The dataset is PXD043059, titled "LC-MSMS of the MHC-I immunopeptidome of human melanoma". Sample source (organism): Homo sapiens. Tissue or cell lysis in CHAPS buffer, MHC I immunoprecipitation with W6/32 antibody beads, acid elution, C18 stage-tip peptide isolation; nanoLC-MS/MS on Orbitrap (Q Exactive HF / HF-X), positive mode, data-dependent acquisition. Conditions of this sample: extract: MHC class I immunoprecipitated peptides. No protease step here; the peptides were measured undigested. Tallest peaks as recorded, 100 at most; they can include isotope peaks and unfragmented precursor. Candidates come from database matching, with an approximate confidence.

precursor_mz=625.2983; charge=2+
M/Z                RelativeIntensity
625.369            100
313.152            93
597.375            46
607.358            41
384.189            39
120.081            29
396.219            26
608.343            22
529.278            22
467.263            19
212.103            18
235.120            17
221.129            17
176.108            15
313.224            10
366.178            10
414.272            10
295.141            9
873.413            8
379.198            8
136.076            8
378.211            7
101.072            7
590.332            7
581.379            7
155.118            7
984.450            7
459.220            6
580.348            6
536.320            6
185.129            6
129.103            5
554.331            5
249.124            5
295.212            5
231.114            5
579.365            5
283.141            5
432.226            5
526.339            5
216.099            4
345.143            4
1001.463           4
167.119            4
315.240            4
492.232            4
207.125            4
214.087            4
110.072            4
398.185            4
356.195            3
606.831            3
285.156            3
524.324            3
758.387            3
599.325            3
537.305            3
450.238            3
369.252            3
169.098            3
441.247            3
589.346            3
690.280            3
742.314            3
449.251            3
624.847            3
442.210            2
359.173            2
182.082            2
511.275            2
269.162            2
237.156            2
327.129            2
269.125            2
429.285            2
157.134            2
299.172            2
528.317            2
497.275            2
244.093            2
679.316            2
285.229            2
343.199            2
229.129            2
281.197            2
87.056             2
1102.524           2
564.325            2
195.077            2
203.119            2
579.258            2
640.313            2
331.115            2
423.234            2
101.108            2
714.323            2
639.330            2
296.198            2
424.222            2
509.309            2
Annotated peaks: 432.226 y3 +HYI, 529.278 y4 +P, 758.387 y6 +TQ, 873.413 y7 +D, 1102.524 y9 +TQ, 249.124 b2 +FT, 640.313 y5-17, 984.450 y8-17, 492.232 y8-18^2, 231.114 b2-18, 359.173 b3-18, 221.129 a2, 101.072 imm(Q), 110.072 imm(H), 120.081 imm(F), 136.076 imm(Y)
Proposed sequence: FTQDTQPHYI - firm
Modifications: none
Elemental formula: C57H80N14O18
Precursor mass error: +3.6 ppm
Intensity explained: 16%
Cleavages seen: 6 of 9
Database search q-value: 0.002
Precursor neutral mass: 1248.582 Da